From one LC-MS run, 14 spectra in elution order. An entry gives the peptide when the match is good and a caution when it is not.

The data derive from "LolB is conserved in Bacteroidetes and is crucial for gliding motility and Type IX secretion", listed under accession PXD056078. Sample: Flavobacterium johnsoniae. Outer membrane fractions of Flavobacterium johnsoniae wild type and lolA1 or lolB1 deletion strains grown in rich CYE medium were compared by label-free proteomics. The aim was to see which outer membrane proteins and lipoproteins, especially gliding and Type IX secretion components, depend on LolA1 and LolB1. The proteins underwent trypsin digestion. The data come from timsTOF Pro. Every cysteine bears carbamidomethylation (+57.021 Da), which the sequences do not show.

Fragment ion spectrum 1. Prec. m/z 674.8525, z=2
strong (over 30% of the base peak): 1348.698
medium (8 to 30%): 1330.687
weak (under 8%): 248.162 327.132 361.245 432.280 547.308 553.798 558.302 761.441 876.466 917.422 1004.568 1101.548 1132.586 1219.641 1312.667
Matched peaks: 248.162 = y(2) +TK; 361.245 = y(3) +L; 432.280 = y(4) +A; 547.308 = y(5) +D; 761.441 = y(7) +TL; 876.466 = y(8) +D; 1004.568 = y(9) +K; 1219.641 = y(11) +SQ; 917.422 = b(8); 1101.548 = b(10) +AL; 558.302 = y(10)-NH3^2; 327.132 = b(3)-H2O; 1348.698 = precursor
Interpretation: ESQKDTLDALTK
Confidence: firm
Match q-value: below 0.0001
Source protein: NADH:ubiquinone reductase (non-electrogenic) (SAMN05444388_110134, A0A1M5STV2)

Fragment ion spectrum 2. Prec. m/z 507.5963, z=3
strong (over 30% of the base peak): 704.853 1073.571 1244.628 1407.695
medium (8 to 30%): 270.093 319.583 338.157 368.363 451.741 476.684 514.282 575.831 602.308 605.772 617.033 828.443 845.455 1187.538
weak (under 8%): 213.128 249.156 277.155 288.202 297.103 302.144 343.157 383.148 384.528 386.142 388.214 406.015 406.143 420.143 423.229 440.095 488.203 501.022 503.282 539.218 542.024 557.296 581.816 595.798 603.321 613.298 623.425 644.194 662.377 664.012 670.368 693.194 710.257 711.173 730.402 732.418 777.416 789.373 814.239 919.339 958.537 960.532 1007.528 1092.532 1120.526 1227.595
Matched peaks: 288.202 = y(2) +LR; 845.455 = y(7); 423.229 = y(7)^2; 958.537 = y(8) +I; 1073.571 = y(9) +D; 1244.628 = y(11) +GN; 1407.695 = y(12) +Y; 277.155 = b(2) +IY; 1227.595 = y(11)-NH3; 249.156 = a(2)
Interpretation: IYGNDIDKANELR
Confidence: firm
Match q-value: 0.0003
Source protein: FAD-binding oxidoreductase (SAMN05444388_106133, A0A1M5Q1C7)

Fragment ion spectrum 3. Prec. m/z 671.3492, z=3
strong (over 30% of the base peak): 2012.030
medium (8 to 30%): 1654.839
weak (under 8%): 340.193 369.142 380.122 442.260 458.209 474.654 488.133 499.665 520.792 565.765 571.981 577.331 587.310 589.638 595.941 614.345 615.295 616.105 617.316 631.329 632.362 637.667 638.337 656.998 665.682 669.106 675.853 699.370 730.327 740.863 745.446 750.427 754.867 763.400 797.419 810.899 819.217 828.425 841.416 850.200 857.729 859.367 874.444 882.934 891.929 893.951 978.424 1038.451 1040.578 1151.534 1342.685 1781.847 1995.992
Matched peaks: 632.362 = y(6); 745.446 = y(7) +I; 1040.578 = y(10) +GTH; 520.792 = y(10)^2; 577.331 = y(11)^2 +L; 699.370 = y(13)^2 +DE; 763.400 = y(14)^2 +Q; 1654.839 = y(15) +E; 637.667 = y(17)^3 +KQ; 730.327 = b(6); 859.367 = b(7) +E; 565.765 = b(10)^2 +LGT; 614.345 = y(6)-H2O; 882.934 = y(16)-H2O^2; 340.193 = b(3)-H2O; 665.682 = precursor-NH3^3; 2012.030 = precursor
Interpretation: TKQEQDELGTHIVIEGSK
Confidence: firm
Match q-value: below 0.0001
Source protein: DNA mismatch repair protein MutL (mutL, A5FNH2)

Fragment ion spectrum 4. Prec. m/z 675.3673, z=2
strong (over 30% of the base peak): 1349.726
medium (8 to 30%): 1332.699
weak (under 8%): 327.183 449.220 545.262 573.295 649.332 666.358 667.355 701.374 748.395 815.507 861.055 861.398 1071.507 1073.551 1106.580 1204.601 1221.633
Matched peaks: 449.220 = y(4); 649.332 = y(6) +LS; 748.395 = y(7) +V; 1221.633 = y(11); 1106.580 = y(10)-H2O; 1204.601 = y(11)-NH3; 666.358 = precursor-H2O^2; 1349.726 = precursor
Interpretation: KPQTFVLSNGMK
Confidence: good
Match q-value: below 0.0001
Source protein: Predicted Zn-dependent peptidase (SAMN05444388_101391, A0A1M5GG65)

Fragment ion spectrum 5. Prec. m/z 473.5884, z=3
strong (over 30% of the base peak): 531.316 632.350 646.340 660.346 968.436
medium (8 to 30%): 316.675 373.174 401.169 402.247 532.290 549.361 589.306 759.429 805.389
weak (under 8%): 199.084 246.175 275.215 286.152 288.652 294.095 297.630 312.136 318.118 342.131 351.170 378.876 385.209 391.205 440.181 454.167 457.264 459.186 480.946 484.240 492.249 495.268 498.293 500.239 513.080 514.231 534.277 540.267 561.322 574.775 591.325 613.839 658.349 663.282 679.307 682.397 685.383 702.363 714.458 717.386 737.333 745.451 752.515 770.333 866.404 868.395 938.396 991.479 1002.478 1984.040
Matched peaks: 531.316 = y(5); 646.340 = y(6) +D; 759.429 = y(7) +I; 532.290 = b(4); 589.306 = b(5) +G; 660.346 = b(6) +A; 457.264 = y(4)-NH3; 286.152 = b(5)-H2O^2; 632.350 = a(6); 385.209 = int(GDLV); 401.169 = int(IDGD)
Interpretation: LRDFGAIDGDLVK
Confidence: good
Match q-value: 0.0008
Source protein: Secreted protein (SAMN05444388_105122, A0A1M7BS71)

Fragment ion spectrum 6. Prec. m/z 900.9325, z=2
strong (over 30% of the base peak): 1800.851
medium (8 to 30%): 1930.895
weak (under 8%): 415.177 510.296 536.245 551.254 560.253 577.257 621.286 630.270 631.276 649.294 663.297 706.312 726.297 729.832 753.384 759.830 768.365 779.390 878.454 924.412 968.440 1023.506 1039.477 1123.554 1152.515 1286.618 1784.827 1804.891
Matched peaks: 1286.618 = y(10); 630.270 = b(6); 924.412 = b(8) +FF; 560.253 = b(10)-H2O^2; 1800.851 = precursor
Interpretation: ADKAEDFFVNQFQNK
Confidence: tentative

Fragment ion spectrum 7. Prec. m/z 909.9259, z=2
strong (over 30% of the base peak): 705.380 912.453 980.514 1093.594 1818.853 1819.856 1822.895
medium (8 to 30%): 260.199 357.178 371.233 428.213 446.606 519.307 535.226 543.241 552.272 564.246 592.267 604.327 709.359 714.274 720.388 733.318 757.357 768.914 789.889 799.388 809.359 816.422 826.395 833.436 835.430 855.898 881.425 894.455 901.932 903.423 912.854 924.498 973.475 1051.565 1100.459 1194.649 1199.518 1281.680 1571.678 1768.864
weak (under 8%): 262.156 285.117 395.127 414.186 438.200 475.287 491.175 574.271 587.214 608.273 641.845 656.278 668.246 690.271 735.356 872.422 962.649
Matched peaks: 519.307 = y(5); 881.425 = y(17)^2; 1100.459 = b(11); 1571.678 = b(16); 872.422 = y(17)-H2O^2; 1818.853 = precursor; 1819.856 = precursor isotope
Interpretation: GYSGTSMSDITEATGLTK
Confidence: tentative

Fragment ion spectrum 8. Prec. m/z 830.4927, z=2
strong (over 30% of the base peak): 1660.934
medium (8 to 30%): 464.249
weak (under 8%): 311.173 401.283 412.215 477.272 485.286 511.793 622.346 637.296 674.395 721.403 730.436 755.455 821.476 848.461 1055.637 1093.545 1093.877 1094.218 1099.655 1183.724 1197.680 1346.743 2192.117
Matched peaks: 401.283 = y(3) +LLR; 1055.637 = y(9); 1183.724 = y(10) +K; 730.436 = y(12)^2 +IY; 477.272 = b(4); 848.461 = b(7) +KDQ; 821.476 = precursor-H2O^2
Interpretation: SIIYKDQGQILLLR
Confidence: good
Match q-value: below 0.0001

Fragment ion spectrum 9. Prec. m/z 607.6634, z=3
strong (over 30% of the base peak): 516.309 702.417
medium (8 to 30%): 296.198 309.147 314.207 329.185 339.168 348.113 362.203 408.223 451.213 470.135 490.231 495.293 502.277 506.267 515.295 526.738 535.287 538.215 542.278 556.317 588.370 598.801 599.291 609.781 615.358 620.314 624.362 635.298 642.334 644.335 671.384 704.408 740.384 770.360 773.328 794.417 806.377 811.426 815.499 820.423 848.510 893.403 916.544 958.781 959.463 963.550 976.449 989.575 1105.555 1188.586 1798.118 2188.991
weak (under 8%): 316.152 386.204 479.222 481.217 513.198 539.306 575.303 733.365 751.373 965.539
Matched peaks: 516.309 = y(5); 702.417 = y(7) +SV; 815.499 = y(8) +I; 314.207 = b(3) +TVI; 296.198 = b(3)-H2O; 1188.586 = b(12)-H2O; 386.204 = int(NAIS)
Interpretation: TVIYGTDANAISVANALK
Confidence: tentative

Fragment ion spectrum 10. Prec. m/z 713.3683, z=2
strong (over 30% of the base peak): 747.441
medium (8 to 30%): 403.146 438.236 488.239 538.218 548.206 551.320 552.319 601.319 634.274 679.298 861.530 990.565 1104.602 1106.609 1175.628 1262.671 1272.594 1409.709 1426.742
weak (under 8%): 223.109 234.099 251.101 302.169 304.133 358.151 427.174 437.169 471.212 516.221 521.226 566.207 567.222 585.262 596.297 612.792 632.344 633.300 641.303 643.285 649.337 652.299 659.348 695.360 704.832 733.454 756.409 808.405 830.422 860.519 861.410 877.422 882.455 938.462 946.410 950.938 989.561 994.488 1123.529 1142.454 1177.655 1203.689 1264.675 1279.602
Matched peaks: 438.236 = y(4); 551.320 = y(5) +I; 747.441 = y(7) +PV; 860.519 = y(8) +L; 989.561 = y(9) +E; 1104.602 = y(10) +D; 1175.628 = y(11) +A; 1262.671 = y(12) +S; 251.101 = b(2) +YS; 437.169 = b(4) +AD; 566.207 = b(5) +E; 679.298 = b(6) +L; 1279.602 = b(12); 304.133 = b(3)-H2O; 548.206 = b(5)-H2O; 223.109 = a(2); 538.218 = a(5); 403.146 = int(SADE)
Interpretation: YSADELPVIGFSK
Confidence: firm
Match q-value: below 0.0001

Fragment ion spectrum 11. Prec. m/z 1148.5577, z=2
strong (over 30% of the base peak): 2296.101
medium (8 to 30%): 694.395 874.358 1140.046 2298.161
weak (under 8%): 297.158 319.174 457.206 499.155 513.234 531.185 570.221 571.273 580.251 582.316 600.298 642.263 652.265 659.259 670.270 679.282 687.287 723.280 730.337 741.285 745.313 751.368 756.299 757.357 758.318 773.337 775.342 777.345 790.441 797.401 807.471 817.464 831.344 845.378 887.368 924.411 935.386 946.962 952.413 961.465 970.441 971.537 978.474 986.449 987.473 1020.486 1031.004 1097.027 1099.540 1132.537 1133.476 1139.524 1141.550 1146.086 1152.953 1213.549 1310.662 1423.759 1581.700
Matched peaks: 319.174 = y(3) +GSR; 694.395 = y(6) +LYV; 807.471 = y(7) +I; 1310.662 = y(11); 1423.759 = y(12) +L; 457.206 = b(4); 687.287 = b(6) +TE; 758.318 = b(7) +A; 986.449 = b(9) +DL; 790.441 = y(7)-NH3; 670.270 = b(6)-NH3; 730.337 = a(7); 1140.046 = precursor-NH3^2; 2296.101 = precursor
Interpretation: VNENTEADLPENYILYVGSR
Confidence: good
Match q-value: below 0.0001
Source protein: Candidate alpha-glycosyltransferase Glycosyltransferase family 4 (Fjoh_2513, A5FGX5)

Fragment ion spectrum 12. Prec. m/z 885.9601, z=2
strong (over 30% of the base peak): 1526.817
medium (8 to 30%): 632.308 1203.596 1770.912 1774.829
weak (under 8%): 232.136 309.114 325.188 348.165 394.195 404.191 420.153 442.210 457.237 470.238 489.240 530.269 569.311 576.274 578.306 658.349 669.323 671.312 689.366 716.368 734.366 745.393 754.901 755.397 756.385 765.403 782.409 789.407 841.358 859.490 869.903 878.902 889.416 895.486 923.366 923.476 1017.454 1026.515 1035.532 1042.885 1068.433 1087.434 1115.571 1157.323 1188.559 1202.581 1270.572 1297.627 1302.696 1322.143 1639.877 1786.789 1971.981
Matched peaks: 232.136 = y(2) +GR; 404.191 = y(4) +GD; 632.308 = y(6) +DL; 745.393 = y(7) +I; 1115.571 = y(10) +QEI; 1202.581 = y(11) +S; 1639.877 = y(15); 470.238 = b(4); 569.311 = b(5) +V; 1026.515 = b(9); 754.901 = y(14)-H2O^2; 1770.912 = precursor
Interpretation: MIPQVSQEIIDLGDGR
Confidence: good
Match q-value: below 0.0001
Source protein: Polyribonucleotide nucleotidyltransferase (pnp, A5FJZ1)

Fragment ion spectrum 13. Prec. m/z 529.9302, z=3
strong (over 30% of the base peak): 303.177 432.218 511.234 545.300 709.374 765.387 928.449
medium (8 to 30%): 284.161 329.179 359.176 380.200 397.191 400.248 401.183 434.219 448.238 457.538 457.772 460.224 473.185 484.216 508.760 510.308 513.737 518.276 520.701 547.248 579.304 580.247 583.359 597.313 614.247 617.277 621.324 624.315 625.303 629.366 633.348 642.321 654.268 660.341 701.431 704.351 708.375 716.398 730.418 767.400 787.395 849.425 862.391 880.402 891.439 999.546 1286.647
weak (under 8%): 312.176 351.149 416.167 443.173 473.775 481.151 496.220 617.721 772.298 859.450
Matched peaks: 303.177 = y(2) +QR; 432.218 = y(3) +E; 545.300 = y(4) +I; 708.375 = y(5) +Y; 765.387 = y(6) +G; 928.449 = y(7) +Y; 448.238 = y(11)^3; 359.176 = b(3) +MNL; 460.224 = b(4) +T; 547.248 = b(5) +S; 660.341 = b(6) +I; 642.321 = b(6)-H2O; 329.179 = int(NLT)
Interpretation: MNLTSIYGYIEQR
Confidence: firm
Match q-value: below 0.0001

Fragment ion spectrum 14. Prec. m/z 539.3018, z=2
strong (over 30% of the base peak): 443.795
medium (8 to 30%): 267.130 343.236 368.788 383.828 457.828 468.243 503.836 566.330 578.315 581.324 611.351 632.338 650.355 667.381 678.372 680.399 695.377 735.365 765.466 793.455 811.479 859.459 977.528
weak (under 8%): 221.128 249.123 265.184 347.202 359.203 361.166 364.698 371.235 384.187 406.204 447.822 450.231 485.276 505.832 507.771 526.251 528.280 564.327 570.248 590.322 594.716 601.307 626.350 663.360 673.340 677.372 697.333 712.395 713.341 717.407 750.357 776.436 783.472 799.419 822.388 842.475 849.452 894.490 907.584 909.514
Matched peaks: 267.130 = y(2) +TF; 371.235 = b(4); 485.276 = b(5) +N; 712.395 = b(7) +LN; 811.479 = b(8) +V; 249.123 = y(2)-H2O; 859.459 = y(8)-H2O; 468.243 = b(5)-NH3; 581.324 = b(6)-NH3; 695.377 = b(7)-NH3; 793.455 = b(8)-H2O; 894.490 = b(9)-H2O; 343.236 = a(4)
Interpretation: SIGLNLNVTF
Confidence: good
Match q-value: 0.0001